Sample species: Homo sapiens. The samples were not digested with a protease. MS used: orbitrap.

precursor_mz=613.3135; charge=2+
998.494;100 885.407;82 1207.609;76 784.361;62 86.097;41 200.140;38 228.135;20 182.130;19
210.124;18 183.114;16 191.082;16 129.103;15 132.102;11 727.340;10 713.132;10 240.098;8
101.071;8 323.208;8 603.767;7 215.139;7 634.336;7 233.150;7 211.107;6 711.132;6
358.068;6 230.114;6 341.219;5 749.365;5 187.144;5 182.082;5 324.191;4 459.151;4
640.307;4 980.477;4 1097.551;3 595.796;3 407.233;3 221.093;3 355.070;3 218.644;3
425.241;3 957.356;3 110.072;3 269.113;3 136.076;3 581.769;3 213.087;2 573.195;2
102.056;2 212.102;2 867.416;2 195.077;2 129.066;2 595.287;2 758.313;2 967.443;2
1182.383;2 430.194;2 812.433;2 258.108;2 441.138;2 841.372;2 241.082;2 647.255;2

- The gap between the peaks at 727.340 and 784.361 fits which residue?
  The two peaks differ by 57.021; this matches glycine (G), residue mass 57.021.

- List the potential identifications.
  1. QVLTGSSRQSY - 0.99

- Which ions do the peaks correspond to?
  86.097 is immonium L/I | 101.071 is a1 | 136.076 is immonium Y | 182.082 is y1 | 187.144 is LT-CO internal | 200.140 is a2 | 210.124 is b2-H2O | 211.107 is b2-NH3 | 215.139 is LT internal | 228.135 is b2 | 269.113 is y2 | 323.208 is b3-H2O | 324.191 is b3-NH3 | 341.219 is b3 | 425.241 is b4-NH3 | 640.307 is y5 | 727.340 is y6 | 784.361 is y7 | 812.433 is b8-NH3 | 885.407 is y8 | 980.477 is y9-H2O | 998.494 is y9

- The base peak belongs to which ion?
  The peak at m/z 998.494 is assigned to y9, which represents the last 9 residues (LTGSSRQSY), charge 1+.

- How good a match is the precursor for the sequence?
  Error +2.1 ppm vs. calculated m/z 613.3122.

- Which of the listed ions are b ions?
  b2 and b3.

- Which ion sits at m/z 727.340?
  The identity of the m/z 727.340 peak is y6: the last 6 residues (SSRQSY), charge 1+.